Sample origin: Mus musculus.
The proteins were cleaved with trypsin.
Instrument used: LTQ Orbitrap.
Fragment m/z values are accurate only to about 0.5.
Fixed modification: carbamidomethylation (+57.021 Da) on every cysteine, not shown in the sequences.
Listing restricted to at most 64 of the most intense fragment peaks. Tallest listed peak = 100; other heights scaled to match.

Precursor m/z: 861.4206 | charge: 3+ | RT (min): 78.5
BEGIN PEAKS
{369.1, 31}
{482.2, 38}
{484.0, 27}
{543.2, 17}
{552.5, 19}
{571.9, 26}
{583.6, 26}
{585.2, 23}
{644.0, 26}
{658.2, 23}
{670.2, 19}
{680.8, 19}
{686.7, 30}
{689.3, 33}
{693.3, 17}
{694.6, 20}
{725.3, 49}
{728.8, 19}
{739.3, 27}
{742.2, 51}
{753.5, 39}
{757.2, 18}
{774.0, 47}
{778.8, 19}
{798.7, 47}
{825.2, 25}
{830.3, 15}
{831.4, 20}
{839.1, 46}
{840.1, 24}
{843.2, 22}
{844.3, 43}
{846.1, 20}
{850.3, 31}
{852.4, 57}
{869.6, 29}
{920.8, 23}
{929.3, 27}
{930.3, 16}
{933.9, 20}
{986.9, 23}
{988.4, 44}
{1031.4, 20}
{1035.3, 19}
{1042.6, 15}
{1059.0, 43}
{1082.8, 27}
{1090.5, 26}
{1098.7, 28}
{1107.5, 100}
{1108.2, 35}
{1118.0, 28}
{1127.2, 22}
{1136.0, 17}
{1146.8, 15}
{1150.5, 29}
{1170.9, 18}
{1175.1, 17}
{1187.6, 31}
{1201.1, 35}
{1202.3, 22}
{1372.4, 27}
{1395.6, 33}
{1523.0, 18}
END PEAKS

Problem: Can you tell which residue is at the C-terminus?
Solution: Arginine, symbol R.

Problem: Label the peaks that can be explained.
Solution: 369.1 is y3; 482.2 is y4; 725.3 is y6; 1395.6 is y11; 988.4 is b9; 1187.6 is b11; 658.2 is b12(2+); 929.3 is b16(2+); 986.9 is b17(2+); 1107.5 is b19(2+); 1136.0 is b20(2+); 1150.5 is y20-H2O(2+); 585.2 is b11-H2O(2+); 742.2 is b13-H2O(2+); 1127.2 is b20-H2O(2+); 1031.4 is a10; 920.8 is b16-NH3(2+) or b16-H2O(2+)

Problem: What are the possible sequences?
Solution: YTEHSTVGLAQQWDQLDQLGMR(+6)
Estimated probability: 0.99

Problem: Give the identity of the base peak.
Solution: The ion b19(2+) gives the peak at m/z 1107.5; it corresponds to the first 19 residues (YTEHSTVGLAQQWDQLDQL), charge 2+.

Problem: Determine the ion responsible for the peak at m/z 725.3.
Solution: That's y6 at m/z 725.3, in other words the last 6 residues (DQLGMR), charge 1+.